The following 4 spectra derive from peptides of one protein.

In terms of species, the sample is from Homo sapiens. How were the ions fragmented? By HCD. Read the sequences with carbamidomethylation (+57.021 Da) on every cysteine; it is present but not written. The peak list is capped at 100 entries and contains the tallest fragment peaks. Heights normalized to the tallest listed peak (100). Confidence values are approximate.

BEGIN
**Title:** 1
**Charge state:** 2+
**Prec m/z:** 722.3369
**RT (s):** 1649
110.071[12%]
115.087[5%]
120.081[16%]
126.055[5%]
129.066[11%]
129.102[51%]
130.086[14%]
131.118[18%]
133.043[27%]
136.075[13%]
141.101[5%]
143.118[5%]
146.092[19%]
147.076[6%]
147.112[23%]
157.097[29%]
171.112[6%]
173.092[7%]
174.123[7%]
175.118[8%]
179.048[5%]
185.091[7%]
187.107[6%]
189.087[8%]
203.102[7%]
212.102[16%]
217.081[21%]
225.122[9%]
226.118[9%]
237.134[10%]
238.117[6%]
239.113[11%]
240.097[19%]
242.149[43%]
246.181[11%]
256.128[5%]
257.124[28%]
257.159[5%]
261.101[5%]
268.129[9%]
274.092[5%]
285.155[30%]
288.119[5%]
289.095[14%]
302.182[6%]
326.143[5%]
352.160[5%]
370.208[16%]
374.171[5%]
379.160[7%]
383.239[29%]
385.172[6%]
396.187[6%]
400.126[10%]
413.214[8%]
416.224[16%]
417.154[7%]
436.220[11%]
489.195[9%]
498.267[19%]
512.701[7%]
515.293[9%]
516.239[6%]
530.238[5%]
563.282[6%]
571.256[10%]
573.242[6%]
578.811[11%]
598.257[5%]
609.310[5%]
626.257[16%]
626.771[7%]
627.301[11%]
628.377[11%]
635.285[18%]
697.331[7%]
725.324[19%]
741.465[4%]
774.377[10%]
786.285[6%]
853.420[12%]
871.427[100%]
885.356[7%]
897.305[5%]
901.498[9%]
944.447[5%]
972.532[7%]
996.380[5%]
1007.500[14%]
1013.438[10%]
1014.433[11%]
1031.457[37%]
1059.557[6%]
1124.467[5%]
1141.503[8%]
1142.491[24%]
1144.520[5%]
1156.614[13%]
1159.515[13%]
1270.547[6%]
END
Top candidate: [Carbamyl]-LQQCPFEDHVK
Match confidence: confident, 99%
Matched peaks: y1 147.112; y2 246.181; y3 383.239; y4 498.267; y5 627.301; y6 774.377; y7 871.427; y7²⁺ 436.220; y8 1031.457; y8²⁺ 516.239; y9 1159.515; b1 157.097; b2 285.155; b3 413.214; b4 573.242; y1-NH3 130.086; y7-H2O 853.420; y8-H2O 1013.438; y8-NH3 1014.433; y9-H2O 1141.503; y9-NH3 1142.491; y9-H2O²⁺ 571.256; y10-NH3 1270.547; y10-H2O²⁺ 635.285; b2-NH3 268.129; b3-NH3 396.187; a1 129.102; a2 257.159; HV internal 237.134; QQ internal 257.124; QC-CO internal 261.101; QC internal 289.095; DHV internal 352.160; PFE internal 374.171; QQC internal 417.154; PFED internal 489.195; PFEDH internal 626.257; PFEDHV internal 725.324; imm(H) 110.071; imm(F) 120.081; imm(C(cam)) 133.043

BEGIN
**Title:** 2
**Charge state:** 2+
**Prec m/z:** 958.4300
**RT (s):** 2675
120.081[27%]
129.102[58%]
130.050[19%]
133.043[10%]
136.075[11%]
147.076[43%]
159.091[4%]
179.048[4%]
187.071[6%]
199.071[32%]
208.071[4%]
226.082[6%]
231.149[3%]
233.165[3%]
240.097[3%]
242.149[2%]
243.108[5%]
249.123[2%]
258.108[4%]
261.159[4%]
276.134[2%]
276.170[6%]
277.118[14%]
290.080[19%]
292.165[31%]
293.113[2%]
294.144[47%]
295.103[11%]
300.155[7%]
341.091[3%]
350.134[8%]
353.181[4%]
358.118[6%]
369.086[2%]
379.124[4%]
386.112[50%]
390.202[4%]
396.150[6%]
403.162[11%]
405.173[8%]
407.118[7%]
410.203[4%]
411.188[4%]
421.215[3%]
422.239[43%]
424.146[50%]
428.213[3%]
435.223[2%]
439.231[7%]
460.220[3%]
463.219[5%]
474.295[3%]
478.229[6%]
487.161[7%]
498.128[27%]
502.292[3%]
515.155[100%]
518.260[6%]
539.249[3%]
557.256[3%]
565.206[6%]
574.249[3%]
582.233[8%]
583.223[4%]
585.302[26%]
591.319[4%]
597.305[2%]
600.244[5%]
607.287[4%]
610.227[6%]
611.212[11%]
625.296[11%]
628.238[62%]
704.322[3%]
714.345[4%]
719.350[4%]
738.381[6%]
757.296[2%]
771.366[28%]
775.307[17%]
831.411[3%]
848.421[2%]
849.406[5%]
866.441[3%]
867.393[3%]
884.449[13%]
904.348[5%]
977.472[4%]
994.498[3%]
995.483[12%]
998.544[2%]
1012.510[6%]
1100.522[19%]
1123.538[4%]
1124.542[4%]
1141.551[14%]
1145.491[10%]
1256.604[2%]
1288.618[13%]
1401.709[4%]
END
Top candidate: [Gln->pyro-Glu]-QNCELFEQLGEYKFQ
Match confidence: confident, 99%
Matched peaks: y1 147.076; y2 294.144; y3 422.239; y4 585.302; y5 714.345; y6 771.366; y7 884.449; y8 1012.510; y9 1141.551; y10 1288.618; y11 1401.709; b2 226.082; b3 386.112; b4 515.155; b5 628.238; b6 775.307; b7 904.348; b9 1145.491; y1-NH3 130.050; y2-H2O 276.134; y2-NH3 277.118; y7-H2O 866.441; y8-H2O 994.498; y8-NH3 995.483; y9-H2O 1123.538; b2-H2O 208.071; b3-NH3 369.086; b4-NH3 498.128; b5-H2O 610.227; b5-NH3 611.212; b6-H2O 757.296; a3 358.118; a4 487.161; a5 600.244; GE internal 187.071; LF-CO internal 233.165; EQ-H2O internal 240.097; QL internal 242.149; EQ internal 258.108; LF internal 261.159; KF internal 276.170; CE internal 290.080; YK internal 292.165; EY internal 293.113; LGE internal 300.155; GEY internal 350.134; ELF internal 390.202; CEL internal 403.162; FEQ internal 405.173; EQLG internal 428.213; YKF internal 439.231; LGEY internal 463.219; GEYK internal 478.229; LFEQ internal 518.260; imm(F) 120.081; imm(C(cam)) 133.043; imm(Y) 136.075; y9-H2O M+1 1124.542

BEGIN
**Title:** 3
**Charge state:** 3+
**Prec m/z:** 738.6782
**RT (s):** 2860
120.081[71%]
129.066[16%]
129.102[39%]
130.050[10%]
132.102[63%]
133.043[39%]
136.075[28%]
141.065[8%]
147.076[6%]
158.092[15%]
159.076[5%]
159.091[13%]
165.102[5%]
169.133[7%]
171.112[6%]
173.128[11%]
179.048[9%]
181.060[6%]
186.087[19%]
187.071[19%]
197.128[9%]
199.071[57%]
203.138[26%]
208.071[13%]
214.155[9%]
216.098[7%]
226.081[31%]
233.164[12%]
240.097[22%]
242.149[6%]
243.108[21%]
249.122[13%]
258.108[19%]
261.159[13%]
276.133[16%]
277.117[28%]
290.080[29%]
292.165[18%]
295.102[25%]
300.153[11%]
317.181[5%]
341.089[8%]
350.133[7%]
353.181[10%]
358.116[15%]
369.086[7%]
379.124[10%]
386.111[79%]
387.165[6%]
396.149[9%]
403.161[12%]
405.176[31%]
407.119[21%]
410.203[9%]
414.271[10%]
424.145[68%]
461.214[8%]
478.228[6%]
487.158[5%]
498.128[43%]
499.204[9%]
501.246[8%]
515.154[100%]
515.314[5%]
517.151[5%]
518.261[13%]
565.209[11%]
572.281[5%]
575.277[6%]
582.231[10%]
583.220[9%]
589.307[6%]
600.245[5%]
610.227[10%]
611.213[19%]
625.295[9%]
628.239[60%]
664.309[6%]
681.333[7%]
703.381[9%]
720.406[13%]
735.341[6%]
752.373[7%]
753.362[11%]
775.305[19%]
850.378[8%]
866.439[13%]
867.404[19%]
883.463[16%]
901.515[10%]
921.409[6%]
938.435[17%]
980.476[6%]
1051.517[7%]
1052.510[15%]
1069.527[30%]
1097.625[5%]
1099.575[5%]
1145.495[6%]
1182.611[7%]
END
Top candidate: [Gln->pyro-Glu]-QNCELFEQLGEYKFQNAL
Match confidence: confident, 99%
Matched peaks: y1 132.102; y2 203.138; y3 317.181; y6 720.406; y7 883.463; y9 1069.527; y10 1182.611; b2 226.081; b3 386.111; b4 515.154; b5 628.239; b6 775.305; b9 1145.495; y3-NH3 300.153; y5-NH3 575.277; y6-NH3 703.381; y7-NH3 866.439; y9-H2O 1051.517; y9-NH3 1052.510; b2-H2O 208.071; b3-NH3 369.086; b4-NH3 498.128; b5-H2O 610.227; b5-NH3 611.213; a3 358.116; a4 487.158; a5 600.245; NA-CO internal 158.092; GE-CO internal 159.076; LG internal 171.112; NA internal 186.087; GE internal 187.071; QL-CO internal 214.155; LF-CO internal 233.164; EQ-H2O internal 240.097; QL internal 242.149; QN internal 243.108; FE-CO internal 249.122; EQ internal 258.108; LF internal 261.159; FQ internal 276.133; FE internal 277.117; CE internal 290.080; YK internal 292.165; GEY internal 350.133; FEQ-H2O internal 387.165; CEL internal 403.161; FEQ internal 405.176; FQNA internal 461.214; GEYK internal 478.228; LFEQ internal 518.261; imm(F) 120.081; imm(C(cam)) 133.043; imm(Y) 136.075

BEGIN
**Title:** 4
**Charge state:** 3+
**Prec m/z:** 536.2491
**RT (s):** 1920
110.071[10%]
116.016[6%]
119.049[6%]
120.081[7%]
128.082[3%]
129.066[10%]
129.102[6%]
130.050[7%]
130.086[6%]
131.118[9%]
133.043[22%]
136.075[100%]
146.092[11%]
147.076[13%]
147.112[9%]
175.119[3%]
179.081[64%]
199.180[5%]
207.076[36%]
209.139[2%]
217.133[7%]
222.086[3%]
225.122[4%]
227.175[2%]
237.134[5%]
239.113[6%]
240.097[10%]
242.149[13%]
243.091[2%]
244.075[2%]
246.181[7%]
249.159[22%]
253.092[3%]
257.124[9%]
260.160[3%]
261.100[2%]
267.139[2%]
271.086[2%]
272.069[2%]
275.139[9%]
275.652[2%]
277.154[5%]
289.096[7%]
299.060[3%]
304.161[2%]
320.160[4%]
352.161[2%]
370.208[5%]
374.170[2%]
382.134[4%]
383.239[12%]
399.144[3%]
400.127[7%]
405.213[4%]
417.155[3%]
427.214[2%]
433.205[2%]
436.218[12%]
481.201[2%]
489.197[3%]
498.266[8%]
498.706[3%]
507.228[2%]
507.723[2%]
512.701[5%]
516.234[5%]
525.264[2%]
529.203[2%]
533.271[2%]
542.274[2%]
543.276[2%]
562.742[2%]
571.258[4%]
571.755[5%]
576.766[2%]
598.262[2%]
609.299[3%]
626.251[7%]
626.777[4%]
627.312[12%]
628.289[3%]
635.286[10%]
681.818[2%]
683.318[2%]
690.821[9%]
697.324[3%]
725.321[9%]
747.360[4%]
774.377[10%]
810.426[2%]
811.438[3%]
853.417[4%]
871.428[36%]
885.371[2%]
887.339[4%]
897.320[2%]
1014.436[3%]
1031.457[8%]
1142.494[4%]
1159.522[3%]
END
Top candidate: [Carbamyl]-YLQQCPFEDHVK
Match confidence: confident, 99%
Matched peaks: y1 147.112; y2 246.181; y3 383.239; y4 498.266; y5 627.312; y6 774.377; y7 871.428; y7²⁺ 436.218; y8 1031.457; y8²⁺ 516.234; y9 1159.522; b1 207.076; b2 320.160; y1-H2O 129.102; y1-NH3 130.086; y5-H2O 609.299; y7-H2O 853.417; y7-H2O²⁺ 427.214; y8-NH3 1014.436; y8-H2O²⁺ 507.228; y8-NH3²⁺ 507.723; y9-NH3 1142.494; y9-H2O²⁺ 571.258; y9-NH3²⁺ 571.755; y10-H2O²⁺ 635.286; a1 179.081; HV-CO internal 209.139; HV internal 237.134; LQ internal 242.149; DH internal 253.092; QQ internal 257.124; QC-CO internal 261.100; QC internal 289.096; DHV internal 352.161; LQQ internal 370.208; PFE internal 374.170; EDH internal 382.134; QQC internal 417.155; EDHV internal 481.201; PFED internal 489.197; FEDH internal 529.203; PFEDH internal 626.251; PFEDHV internal 725.321; imm(H) 110.071; imm(F) 120.081; imm(C(cam)) 133.043; imm(Y) 136.075

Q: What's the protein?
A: Albumin (ALB, P02768).

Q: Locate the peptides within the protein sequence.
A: YLQQCPFEDHVK (54-65), LQQCPFEDHVK (55-65), QNCELFEQLGEYKFQ (414-428), QNCELFEQLGEYKFQNAL (414-431).

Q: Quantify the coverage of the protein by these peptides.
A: 5% of the sequence (30 out of 609 residues).